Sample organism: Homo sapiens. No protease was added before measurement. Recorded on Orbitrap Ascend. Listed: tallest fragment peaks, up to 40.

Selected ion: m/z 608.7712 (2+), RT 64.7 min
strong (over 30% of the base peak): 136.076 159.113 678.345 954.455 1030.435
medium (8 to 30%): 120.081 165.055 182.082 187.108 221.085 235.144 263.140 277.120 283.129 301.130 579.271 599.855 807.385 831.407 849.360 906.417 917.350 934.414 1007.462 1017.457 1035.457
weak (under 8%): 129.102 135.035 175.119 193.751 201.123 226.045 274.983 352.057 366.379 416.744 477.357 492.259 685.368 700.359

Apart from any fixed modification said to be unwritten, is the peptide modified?
The answer is no.

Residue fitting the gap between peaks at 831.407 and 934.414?
A residue mass of 103.009, that of cysteine (C), matches the observed gap of 103.007.

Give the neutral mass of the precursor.
1215.528 Da; that is (m/z − 1.00728) times 2.

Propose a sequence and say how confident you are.
SVIERDMCTY
Estimated probability: 99%

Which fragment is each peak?
1030.435: y(8)
159.113: a(2)
136.076: immonium Y
182.082: y(1)
917.350: y(7)
1035.457: b(9)
934.414: b(8)
1017.457: b(9)-H2O
283.129: y(2)
906.417: a(8)
1007.462: a(9)
831.407: b(7)
187.108: b(2)
700.359: b(6)

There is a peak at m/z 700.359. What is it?
Identity of m/z 700.359: b(6) - the first 6 residues (SVIERD), charge 1+.